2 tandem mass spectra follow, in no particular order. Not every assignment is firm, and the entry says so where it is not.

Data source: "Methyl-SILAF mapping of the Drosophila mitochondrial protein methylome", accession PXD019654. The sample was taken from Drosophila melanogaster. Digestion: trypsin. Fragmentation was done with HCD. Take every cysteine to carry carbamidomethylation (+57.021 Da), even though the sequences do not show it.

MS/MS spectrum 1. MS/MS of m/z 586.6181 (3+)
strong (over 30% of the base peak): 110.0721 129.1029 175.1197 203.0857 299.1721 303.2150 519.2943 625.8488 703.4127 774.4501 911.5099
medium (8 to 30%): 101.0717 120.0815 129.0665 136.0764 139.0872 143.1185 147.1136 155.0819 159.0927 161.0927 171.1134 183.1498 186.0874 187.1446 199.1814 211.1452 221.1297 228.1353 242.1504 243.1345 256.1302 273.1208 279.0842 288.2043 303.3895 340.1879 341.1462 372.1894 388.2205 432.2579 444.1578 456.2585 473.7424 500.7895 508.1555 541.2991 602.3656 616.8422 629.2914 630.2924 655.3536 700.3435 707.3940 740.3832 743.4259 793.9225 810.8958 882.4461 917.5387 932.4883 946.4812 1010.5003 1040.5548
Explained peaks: [(175.1197, "y1"), (303.2150, "y2"), (432.2579, "y3"), (602.3656, "y5"), (703.4127, "y6"), (774.4501, "y7"), (911.5099, "y8"), (456.2585, "y8^2"), (1040.5548, "y9"), (625.8488, "y11^2"), (740.3832, "y13^2"), (279.0842, "b2"), (508.1555, "b4"), (616.8422, "y11-H2O^2"), (444.1578, "b4-CH4SO"), (340.1879, "PLE internal"), (110.0721, "immonium H")]
Best hit: M(ox)MNDPLEHATGIEKR
Probability: 55%
Not ruled out: MM(ox)NDPLEHATGIEKR, probability 40%
The peaks do not settle the modification site.

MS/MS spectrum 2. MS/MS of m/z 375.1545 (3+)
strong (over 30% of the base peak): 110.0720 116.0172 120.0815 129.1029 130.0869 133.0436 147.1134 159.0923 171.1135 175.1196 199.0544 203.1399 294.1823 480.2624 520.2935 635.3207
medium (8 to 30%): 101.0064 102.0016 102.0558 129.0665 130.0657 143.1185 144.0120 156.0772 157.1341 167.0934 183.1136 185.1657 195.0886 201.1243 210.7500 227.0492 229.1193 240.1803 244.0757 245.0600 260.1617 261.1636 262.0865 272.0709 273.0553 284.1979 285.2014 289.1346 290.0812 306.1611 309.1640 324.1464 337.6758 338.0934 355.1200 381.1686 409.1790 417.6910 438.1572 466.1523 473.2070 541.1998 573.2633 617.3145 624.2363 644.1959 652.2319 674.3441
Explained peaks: [(147.1134, "y1"), (294.1823, "y2"), (480.2624, "y3"), (309.1640, "y4^2"), (674.3441, "y5"), (337.6758, "y5^2"), (417.6910, "y6^2"), (290.0812, "b2"), (644.1959, "b5"), (129.1029, "y1-H2O"), (130.0869, "y1-NH3"), (409.1790, "y6-NH3^2"), (473.2070, "y7-H2O^2"), (272.0709, "b2-H2O"), (133.0436, "a1"), (262.0865, "a2"), (355.1200, "CGH internal"), (381.1686, "GHW internal"), (541.1998, "CGHW internal"), (102.0558, "immonium E"), (110.0720, "immonium H"), (120.0815, "immonium F"), (159.0923, "immonium W")]
Best hit: CECGHWFK
Probability: 99%